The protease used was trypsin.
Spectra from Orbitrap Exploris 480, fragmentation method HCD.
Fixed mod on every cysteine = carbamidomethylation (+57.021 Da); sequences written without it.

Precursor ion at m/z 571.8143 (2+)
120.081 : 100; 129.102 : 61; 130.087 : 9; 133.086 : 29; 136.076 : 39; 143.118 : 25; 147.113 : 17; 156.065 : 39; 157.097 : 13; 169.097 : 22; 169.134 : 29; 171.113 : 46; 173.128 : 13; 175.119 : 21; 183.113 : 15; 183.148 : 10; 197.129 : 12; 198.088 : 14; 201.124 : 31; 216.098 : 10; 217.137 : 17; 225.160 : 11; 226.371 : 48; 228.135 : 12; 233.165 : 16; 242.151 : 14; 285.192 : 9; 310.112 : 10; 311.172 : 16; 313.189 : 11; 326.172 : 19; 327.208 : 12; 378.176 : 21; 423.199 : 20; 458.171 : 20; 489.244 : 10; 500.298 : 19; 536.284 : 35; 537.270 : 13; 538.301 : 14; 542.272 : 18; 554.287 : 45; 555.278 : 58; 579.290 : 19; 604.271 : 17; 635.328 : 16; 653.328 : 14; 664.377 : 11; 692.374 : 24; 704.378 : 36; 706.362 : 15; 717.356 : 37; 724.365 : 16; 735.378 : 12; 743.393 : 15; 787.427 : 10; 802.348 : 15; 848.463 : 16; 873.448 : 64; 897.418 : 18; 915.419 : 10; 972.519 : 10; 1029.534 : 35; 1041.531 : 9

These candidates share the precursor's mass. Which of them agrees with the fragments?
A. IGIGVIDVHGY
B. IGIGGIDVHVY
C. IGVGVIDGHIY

C - IGVGVIDGHIY. In terms of matched b and y ions, the counts are 3 for A, 3 for B and 9 for C.

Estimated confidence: secure, 99%
What each peak is: y4+ (489.244) | y5+ (604.271) | y6+ (717.356) | y8+ (873.448) | y9+ (972.519) | y10+ (1029.534) | b2+ (171.113) | b4+ (327.208) | b9+ (848.463) | a2+ (143.118) | internal DGH (310.112) | internal GVGV (313.189) | internal IDGH (423.199) | imm. Y (136.076)